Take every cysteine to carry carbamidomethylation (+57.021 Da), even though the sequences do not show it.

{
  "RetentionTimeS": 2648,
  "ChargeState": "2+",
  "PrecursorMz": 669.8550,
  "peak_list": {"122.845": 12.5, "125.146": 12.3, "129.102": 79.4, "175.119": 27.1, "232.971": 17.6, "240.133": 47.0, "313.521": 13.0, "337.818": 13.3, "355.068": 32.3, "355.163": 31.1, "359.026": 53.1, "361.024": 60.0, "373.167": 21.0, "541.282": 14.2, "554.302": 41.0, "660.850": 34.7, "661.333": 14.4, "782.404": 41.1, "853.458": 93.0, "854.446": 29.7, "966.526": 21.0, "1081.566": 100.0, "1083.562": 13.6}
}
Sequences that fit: {"EKDIALDLHER": "secure"}
Mass error: +1.1 ppm | Cleavages seen: 6 of 10 | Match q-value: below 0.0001 | Protein match: Zinc finger DksA/TraR C4-type domain-containing protein (BATR1942_13230, A0ABN3ZFH5) | Protein's organism: Bacillus atrophaeus | Measured neutral mass: 1337.695 Da | Order not shown by the fragments: E1-K2, L6-D7, L8-E10
Annotation:
* 175.119 = y1
* 240.133 = b2-H2O
* 355.163 = b3-H2O
* 373.167 = b3
* 541.282 = y9 2+
* 554.302 = y4
* 660.850 = parent-H2O 2+
* 661.333 = parent-NH3 2+
* 782.404 = y6
* 853.458 = y7
* 966.526 = y8
* 1081.566 = y9

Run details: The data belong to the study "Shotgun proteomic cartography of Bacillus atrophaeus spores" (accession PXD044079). Origin (species): Bacillus atrophaeus ATCC 9372. Recorded for this sample: strain: ATCC 9372; material: spores; extract: SDS-PAGE single band, trypsin digest. Enzyme: trypsin. MS/MS acquired on Q Exactive HF.